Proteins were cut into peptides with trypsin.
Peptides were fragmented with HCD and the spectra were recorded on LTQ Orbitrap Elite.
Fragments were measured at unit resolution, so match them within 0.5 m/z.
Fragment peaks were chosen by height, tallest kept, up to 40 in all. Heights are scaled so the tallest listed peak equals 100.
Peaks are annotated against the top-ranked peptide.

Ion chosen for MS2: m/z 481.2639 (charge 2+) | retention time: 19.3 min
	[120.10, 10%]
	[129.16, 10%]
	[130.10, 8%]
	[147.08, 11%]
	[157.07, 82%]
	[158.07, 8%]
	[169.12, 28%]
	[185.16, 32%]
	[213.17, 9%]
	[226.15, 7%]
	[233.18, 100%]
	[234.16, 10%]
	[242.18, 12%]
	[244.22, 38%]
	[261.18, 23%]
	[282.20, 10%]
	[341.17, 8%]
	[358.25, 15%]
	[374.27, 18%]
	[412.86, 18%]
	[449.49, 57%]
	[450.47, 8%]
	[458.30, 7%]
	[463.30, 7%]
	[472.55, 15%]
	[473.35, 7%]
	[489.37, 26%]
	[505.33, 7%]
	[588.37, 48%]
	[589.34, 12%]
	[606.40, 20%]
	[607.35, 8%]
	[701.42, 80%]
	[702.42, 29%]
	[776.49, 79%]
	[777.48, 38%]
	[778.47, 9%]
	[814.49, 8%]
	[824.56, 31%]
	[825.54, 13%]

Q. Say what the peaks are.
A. 147.08: y1 +K, 244.22: y2 +P, 358.25: y3 +N, 489.37: y4 +M, 588.37: y5 +V, 701.42: y6 +I, 814.49: y7 +I, 261.18: b2 +M(ox)I, 374.27: b3 +I, 473.35: b4 +V, 129.16: y1-H2O, 226.15: y2-H2O, 341.17: y3-NH3, 120.10: a1, 233.18: a2, 472.55: precursor-H2O++, 589.34: y5 M+1, 702.42: y6 M+1

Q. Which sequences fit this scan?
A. M(ox)IIVMNPK
Conf.: firm
Also possible: n/a

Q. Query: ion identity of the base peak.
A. At m/z 233.18 the ion is a2, which denotes the first 2 residues (MI), charge 1+, minus CO.

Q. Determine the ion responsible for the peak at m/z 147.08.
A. Ion y1 is the peak at m/z 147.08: the last residue (K), charge 1+.

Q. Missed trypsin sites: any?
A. No site was missed.